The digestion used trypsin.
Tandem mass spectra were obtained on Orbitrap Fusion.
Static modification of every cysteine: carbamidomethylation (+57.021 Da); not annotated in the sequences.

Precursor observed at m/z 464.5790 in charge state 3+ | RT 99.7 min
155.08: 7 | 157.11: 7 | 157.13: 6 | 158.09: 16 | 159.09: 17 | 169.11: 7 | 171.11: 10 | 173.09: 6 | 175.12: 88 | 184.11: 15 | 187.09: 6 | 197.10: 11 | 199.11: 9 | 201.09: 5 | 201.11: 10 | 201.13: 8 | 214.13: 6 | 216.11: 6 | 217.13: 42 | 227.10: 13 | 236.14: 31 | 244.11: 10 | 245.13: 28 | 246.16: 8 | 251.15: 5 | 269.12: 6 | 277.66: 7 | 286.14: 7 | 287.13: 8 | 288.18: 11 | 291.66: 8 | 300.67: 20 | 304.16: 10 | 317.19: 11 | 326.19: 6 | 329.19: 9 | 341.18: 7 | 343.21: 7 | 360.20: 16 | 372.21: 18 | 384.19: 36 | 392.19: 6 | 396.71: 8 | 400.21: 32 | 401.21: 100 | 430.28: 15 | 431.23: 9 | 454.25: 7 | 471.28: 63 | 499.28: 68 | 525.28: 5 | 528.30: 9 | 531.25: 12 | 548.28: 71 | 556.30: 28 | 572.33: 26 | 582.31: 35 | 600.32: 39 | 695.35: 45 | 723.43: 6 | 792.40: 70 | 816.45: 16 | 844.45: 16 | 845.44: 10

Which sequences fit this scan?
RGWVTPFFPER
How sure: 99%
Lower-ranked matches: none in contention

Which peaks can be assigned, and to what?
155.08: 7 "none" | 157.11: 7 "y1-H2O" | 157.13: 6 "none" | 158.09: 16 "y1-NH3" | 159.09: 17 "immonium W" | 169.11: 7 "none" | 171.11: 10 "int TP-CO" | 173.09: 6 "none" | 175.12: 88 "y1" | 184.11: 15 "none" | 187.09: 6 "none" | 197.10: 11 "b2-NH3" | 199.11: 9 "int TP" | 201.09: 5 "none" | 201.11: 10 "y3++" | 201.13: 8 "none" | 214.13: 6 "b2" | 216.11: 6 "int GW-CO" | 217.13: 42 "int PF-CO" | 227.10: 13 "int PE" | 236.14: 31 "none" | 244.11: 10 "int GW" | 245.13: 28 "int PF" | 246.16: 8 "none" | 251.15: 5 "none" | 269.12: 6 "none" | 277.66: 7 "none" | 286.14: 7 "none" | 287.13: 8 "y2-NH3" | 288.18: 11 "none" | 291.66: 8 "b5-H2O++" | 300.67: 20 "b5++" | 304.16: 10 "y2" | 317.19: 11 "none" | 326.19: 6 "none" | 329.19: 9 "none" | 341.18: 7 "none" | 343.21: 7 "none" | 360.20: 16 "none" | 372.21: 18 "a3" | 384.19: 36 "y3-NH3" | 392.19: 6 "int PFF" | 396.71: 8 "y6++" | 400.21: 32 "b3" | 401.21: 100 "y3" | 430.28: 15 "none" | 431.23: 9 "none" | 454.25: 7 "none" | 471.28: 63 "a4" | 499.28: 68 "b4" | 525.28: 5 "none" | 528.30: 9 "none" | 531.25: 12 "y4-NH3" | 548.28: 71 "y4" | 556.30: 28 "none" | 572.33: 26 "a5" | 582.31: 35 "b5-H2O" | 600.32: 39 "b5" | 695.35: 45 "y5" | 723.43: 6 "none" | 792.40: 70 "y6" | 816.45: 16 "a7" | 844.45: 16 "b7" | 845.44: 10 "none"

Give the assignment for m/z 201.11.
For m/z 201.11, the assignment is y3++: the last 3 residues (PER), charge 2+.

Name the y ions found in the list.
y1, y2, y3, y4, y5 and y6.

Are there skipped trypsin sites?
Yes, 1; the enzyme did not cut after R1.